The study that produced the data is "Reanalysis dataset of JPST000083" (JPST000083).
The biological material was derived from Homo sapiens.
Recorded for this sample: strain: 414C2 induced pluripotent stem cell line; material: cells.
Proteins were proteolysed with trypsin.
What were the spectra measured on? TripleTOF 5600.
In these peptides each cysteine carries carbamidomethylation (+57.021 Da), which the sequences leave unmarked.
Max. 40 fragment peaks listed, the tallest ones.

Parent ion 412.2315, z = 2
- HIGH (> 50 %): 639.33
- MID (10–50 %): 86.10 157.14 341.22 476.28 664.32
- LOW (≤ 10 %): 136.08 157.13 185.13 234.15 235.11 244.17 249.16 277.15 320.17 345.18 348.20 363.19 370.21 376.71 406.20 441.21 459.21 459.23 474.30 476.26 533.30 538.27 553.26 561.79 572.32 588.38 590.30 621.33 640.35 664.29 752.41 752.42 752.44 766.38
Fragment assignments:
y2	234.15
y3	363.19
y4	476.28
y5	639.33
y5^2	320.17
y6	752.41
y6^2	376.71
b2	185.13
b3	348.20
y3-18	345.18
y5-18	621.33
b5-18	572.32
internal LY	277.15
immonium L/I	86.10
immonium Y	136.08
Peptide call: ALYLESK (0.95)
Mods: none
Chemical formula: C38H62N8O12
Monoisotopic mass: 822.4487 Da
Precursor error: -0.3 ppm
Bond coverage: 5 of 6
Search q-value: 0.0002
Neutral mass: 822.448 Da
Stretches of unproven order: S6-K7